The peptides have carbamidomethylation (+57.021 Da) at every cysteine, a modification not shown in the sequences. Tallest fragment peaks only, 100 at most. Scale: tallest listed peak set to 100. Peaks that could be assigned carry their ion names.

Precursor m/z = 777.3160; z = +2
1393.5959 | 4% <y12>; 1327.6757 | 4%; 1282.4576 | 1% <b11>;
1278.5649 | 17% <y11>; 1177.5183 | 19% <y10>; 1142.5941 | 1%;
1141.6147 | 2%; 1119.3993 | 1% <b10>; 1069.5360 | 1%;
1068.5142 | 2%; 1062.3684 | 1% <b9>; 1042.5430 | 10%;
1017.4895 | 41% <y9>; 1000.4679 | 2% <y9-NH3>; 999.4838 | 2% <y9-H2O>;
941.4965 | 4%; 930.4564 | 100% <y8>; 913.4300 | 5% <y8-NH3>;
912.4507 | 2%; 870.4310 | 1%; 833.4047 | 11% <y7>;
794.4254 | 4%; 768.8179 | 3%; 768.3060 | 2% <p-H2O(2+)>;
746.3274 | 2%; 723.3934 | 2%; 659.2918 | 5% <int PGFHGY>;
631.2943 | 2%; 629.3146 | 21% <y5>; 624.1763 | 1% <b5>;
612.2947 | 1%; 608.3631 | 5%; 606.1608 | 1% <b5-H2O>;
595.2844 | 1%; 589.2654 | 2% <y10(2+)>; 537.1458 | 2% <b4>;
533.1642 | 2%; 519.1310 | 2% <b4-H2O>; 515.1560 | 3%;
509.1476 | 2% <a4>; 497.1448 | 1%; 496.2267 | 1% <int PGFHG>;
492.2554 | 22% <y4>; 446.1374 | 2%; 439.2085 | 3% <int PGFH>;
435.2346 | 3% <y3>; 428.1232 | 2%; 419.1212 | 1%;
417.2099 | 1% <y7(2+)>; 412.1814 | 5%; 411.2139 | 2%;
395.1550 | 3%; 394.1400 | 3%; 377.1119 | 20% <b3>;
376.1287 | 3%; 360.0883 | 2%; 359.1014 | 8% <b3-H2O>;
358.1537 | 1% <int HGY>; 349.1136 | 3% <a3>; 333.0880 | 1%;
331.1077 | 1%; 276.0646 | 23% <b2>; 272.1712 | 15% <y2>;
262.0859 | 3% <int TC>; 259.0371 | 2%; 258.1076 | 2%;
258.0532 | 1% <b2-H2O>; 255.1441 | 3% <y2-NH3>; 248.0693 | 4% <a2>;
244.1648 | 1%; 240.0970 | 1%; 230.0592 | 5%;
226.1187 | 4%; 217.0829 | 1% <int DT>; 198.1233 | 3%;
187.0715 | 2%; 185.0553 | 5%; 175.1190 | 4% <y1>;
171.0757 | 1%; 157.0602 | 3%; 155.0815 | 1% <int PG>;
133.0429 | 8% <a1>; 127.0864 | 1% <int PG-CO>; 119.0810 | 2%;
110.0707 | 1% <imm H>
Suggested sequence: CDTCSPGFHGYPR
Est. probability: 0.99
Elemental formula: C65H92N20O21S2 | Theoretical neutral mass: 1552.6187 Da | Error: -0.8 ppm | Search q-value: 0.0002 | Observed mass: 1552.617 Da

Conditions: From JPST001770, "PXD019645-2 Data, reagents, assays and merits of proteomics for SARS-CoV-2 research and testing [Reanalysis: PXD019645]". Peptides were produced with trypsin as the protease. Measured on Orbitrap Fusion Lumos.